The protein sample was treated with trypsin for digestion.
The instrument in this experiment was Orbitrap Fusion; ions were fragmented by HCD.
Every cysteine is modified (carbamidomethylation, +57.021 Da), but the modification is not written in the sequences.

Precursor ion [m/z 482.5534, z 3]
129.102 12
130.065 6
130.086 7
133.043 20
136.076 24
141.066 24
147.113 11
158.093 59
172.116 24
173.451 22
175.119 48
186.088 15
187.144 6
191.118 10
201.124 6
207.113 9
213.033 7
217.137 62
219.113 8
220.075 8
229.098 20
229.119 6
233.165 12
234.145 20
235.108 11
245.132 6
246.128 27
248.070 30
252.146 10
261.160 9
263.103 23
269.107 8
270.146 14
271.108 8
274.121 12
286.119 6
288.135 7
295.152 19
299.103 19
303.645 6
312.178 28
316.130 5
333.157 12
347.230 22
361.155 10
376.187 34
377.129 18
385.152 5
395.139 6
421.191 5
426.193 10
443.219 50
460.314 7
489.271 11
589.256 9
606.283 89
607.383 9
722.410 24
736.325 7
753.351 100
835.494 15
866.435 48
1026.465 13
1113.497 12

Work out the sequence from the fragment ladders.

The precursor has m/z 482.5534 and charge 3+, which gives a neutral mass of 1444.638 Da.

y series | from C-terminus | start H2O + H+ (19.018):
y1 175.119: +156.101 = R
y2 312.178: +137.059 = H
y3 443.219: +131.041 = M
y4 606.283: +163.064 = Y
y5 753.351: +147.068 = F
y6 866.435: +113.084 = L/I
y7 1026.465: +160.030 = C(+57.02)
y8 1113.497: +87.032 = S
Subtract the last y ion from the whole peptide (MH+): 332.15 = a gap of unknown composition

b series, read from the N-terminus, starting from a proton (1.007):
b2 186.088: +185.081 = possibly A + N, or G + Q
b3 333.157: +147.069 = F

These singly charged ions give only part of the sequence: [185.081 Da]FSCLFYMHR. L = Leu or Ile.

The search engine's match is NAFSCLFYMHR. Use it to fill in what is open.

185.081: NA, 185.080 by calculation
The peptide's calculated mass is 1444.638 Da.

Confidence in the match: 0.99
Fragment ions:
175.119  y1
312.178  y2
443.219  y3
606.283  y4
303.645  y4^2
753.351  y5
866.435  y6
1026.465  y7
1113.497  y8
186.088  b2
333.157  b3
295.152  y2-NH3
426.193  y3-NH3
589.256  y4-NH3
736.325  y5-NH3
316.130  b3-NH3
158.093  a2
191.118  internal AF-CO
207.113  internal FS-CO
219.113  internal AF
220.075  internal SC-CO
233.165  internal LF-CO
235.108  internal FS
246.128  internal CL-CO
248.070  internal SC
261.160  internal LF
269.107  internal MH
274.121  internal CL
361.155  internal SCL
377.129  internal FSC-H2O
395.139  internal FSC
421.191  internal CLF
133.043  imm. C(cam)
136.076  imm. Y